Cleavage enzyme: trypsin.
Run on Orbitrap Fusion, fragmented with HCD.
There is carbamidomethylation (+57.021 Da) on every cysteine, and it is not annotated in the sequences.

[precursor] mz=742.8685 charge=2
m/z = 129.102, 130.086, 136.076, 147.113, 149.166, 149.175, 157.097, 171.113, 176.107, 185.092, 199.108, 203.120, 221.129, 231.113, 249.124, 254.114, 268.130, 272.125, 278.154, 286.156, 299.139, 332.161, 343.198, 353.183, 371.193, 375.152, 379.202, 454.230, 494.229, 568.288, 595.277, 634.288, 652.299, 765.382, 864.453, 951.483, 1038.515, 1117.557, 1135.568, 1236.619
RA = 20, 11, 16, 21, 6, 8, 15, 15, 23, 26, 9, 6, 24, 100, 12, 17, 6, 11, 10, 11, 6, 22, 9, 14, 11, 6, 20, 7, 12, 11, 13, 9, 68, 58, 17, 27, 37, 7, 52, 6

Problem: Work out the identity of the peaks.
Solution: 231.113 b(2)-H2O, 652.299 y(6), 765.382 y(7), 1135.568 y(11), 1038.515 y(10), 951.483 y(9), 185.092 int. PS, 221.129 a(2), 332.161 b(3)-H2O, 147.113 y(1), 379.202 y(3), 129.102 y(1)-H2O, 254.114 int. PSS-H2O, 864.453 y(8), 171.113 int. LG, 157.097 int. PS-CO, 595.277 y(5), 494.229 y(4), 249.124 b(2), 272.125 int. PSS, 130.086 y(1)-NH3, 371.193 int. PSSV, 568.288 y(11)++, 278.154 y(2), 199.108 int. TP, 634.288 y(6)-H2O, 1117.557 y(11)-H2O, 375.152 int. GTDT, 1236.619 y(12)

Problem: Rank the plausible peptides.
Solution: FTTPSSVLGTDTMK [99%]

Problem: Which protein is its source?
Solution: Type III pantothenate kinase (coaX, Q8RFE4), residues 175 to 188.

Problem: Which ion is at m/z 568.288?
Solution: Ion y(11)++ is the peak at m/z 568.288: the last 11 residues (PSSVLGTDTMK), charge 2+.